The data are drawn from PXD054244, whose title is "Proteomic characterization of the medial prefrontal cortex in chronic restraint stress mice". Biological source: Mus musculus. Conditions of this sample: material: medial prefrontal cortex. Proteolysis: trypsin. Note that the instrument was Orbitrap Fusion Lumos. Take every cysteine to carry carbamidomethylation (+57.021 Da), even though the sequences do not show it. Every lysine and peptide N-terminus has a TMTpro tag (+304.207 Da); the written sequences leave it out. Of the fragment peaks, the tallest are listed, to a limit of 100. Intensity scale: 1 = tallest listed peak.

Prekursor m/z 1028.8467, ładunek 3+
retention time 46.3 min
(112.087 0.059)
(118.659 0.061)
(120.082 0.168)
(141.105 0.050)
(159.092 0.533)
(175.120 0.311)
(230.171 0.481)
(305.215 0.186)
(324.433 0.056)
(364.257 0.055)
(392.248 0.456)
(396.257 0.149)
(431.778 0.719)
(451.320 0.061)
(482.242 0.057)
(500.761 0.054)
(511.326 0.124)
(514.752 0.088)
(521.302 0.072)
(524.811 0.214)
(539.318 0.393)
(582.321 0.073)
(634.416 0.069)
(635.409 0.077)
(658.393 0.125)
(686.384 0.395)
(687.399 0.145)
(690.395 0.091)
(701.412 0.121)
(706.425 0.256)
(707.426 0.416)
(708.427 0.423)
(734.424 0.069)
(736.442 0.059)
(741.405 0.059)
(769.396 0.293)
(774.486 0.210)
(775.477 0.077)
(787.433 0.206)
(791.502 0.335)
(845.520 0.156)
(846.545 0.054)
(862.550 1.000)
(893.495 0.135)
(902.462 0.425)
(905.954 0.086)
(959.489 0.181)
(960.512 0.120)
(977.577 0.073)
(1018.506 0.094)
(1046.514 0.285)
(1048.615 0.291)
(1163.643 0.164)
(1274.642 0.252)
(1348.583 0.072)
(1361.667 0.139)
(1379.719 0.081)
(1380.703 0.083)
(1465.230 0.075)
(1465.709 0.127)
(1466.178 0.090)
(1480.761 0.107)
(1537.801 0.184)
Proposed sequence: SFFTDGSLDSWGTSEDADAPSKR (firm, 99%)
Modifications: only the fixed ones
Calculated monoisotopic mass: 3083.4969 Da
Precursor mass error: +6.9 ppm
Share of listed intensity explained: 70%
Bonds covered: 18 of 22
Protein: Rho GTPase-activating protein 23 (Arhgap23, Q69ZH9)
Protein's organism: Mus musculus
Measured neutral mass: 3083.518 Da
Stretches of unproven order: L8-D9, S14-E15, P20-K22
Peak identities: imm R-NH3 = 112.087; imm F = 120.082; imm W = 159.092; y1 = 175.120; whole tag = 305.215; a1 = 364.257; b1 = 392.248; y4++ = 396.257; y5++ = 431.778; a2 = 511.326; b2-H2O = 521.302; y7++ = 524.811; b2 = 539.318; y8++ = 582.321; a3 = 658.393; b3 = 686.384; y12++ = 769.396; y4-NH3 = 774.486; b4 = 787.433; y4 = 791.502; y5-NH3 = 845.520; y5 = 862.550; b5 = 902.462; y14++ = 905.954; b6 = 959.489; y6 = 977.577; b7 = 1046.514; y7 = 1048.615; y8 = 1163.643; b9 = 1274.642; b10 = 1361.667; y10 = 1379.719; y11 = 1480.761; y12 = 1537.801